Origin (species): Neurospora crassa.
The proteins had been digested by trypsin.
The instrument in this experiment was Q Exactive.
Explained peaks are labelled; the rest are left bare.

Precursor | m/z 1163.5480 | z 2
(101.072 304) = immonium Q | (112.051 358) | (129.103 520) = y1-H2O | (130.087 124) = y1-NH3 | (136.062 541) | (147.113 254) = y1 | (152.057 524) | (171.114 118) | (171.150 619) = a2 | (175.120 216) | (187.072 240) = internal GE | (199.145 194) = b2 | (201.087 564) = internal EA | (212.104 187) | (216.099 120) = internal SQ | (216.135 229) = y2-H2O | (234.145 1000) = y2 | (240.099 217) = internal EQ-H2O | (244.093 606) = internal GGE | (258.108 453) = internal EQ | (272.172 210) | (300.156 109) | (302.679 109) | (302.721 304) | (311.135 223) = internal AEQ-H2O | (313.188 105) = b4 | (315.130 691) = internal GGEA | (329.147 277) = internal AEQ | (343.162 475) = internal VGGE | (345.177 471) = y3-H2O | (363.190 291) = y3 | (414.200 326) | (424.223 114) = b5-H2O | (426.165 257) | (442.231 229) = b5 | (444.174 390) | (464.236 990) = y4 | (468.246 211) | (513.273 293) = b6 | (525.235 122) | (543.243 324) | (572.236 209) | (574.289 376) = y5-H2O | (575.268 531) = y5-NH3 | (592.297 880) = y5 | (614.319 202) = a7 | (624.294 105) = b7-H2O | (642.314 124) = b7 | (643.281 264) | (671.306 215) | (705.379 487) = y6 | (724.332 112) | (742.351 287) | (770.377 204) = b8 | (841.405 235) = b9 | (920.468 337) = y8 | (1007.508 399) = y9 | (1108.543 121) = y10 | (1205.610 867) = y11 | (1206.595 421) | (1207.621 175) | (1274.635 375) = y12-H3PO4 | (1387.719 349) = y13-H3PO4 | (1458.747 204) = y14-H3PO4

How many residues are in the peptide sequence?
Residue count: 22.

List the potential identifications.
VVGGEAEQALS(+79.97)PTSSQIQTESK, probability 99%